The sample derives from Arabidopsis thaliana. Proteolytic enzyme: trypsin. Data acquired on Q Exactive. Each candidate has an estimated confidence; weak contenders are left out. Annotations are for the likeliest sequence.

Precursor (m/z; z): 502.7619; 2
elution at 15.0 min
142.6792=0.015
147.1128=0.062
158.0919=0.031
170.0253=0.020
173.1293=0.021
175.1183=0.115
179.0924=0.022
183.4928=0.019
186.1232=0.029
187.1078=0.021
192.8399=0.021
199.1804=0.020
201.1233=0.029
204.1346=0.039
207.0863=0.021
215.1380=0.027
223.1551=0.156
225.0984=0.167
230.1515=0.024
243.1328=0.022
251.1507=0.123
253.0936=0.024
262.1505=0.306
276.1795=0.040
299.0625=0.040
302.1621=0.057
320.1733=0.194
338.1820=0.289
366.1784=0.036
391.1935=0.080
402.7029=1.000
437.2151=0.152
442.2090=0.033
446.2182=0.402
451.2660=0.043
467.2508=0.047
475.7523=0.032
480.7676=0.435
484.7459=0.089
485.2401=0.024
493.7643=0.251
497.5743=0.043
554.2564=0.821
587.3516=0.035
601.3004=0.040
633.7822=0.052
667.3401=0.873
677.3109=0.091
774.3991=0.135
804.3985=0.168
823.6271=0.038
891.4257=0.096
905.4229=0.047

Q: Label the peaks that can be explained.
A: 158.0919 = y1-NH3, 173.1293 = a2, 175.1183 = y1, 201.1233 = b2, 207.0863 = SH-H2O internal, 223.1551 = HI-CO internal, 225.0984 = SH internal, 251.1507 = HI internal, 262.1505 = y2, 320.1733 = b3-H2O, 338.1820 = b3, 391.1935 = y3, 402.7029 = y6^2, 437.2151 = y7-H2O^2, 446.2182 = y7^2, 451.2660 = b4, 554.2564 = y4, 667.3401 = y5, 804.3985 = y6, 891.4257 = y7

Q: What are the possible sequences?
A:
1. LSHIYESR (99%)

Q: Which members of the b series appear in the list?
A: b2, b3 and b4.

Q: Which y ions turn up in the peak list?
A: y1, y2, y3, y4, y5, y6 and y7.

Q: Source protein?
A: Guanine nucleotide exchange factor SPIKE 1 (SPK1, Q8SAB7), residues 1576 to 1583 (shared; other genes: 2).